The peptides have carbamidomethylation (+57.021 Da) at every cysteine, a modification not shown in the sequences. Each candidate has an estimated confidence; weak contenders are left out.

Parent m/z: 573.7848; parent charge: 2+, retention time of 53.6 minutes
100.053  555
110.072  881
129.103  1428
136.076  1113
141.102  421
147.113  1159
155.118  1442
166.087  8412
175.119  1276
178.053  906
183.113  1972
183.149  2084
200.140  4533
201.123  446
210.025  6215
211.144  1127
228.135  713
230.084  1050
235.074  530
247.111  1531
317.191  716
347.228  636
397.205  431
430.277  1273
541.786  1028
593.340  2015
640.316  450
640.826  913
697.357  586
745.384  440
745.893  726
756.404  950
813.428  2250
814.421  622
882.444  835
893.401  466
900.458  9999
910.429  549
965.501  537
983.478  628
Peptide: VM[+15.9949]SGYYLAAR - almost certain
Modifications: oxidation on M2
Theoretical neutral mass: 1145.5539 Da
Matched intensity: 39%
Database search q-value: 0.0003
Protein match: Alpha-mannosidase (RchiOBHm_Chr7g0188771, A0A2P6P4J9)
Position in protein: 374-383
Stretches of unproven order: V1-M2
Annotation: 136.08 [imm Y], 175.12 [y1], 183.11 [b2-CH4SO], 247.11 [b2], 317.19 [y3], 430.28 [y4], 541.79 [prec-CH4SO++], 593.34 [y5], 756.40 [y6], 813.43 [y7], 882.44 [y8-H2O], 900.46 [y8]

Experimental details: Derived from Rosa x damascena. Conditions of this sample: material: stem cell-derived exosome; extract: SDS-PAGE in-gel tryptic digest. Enzyme: trypsin. The data come from Q Exactive.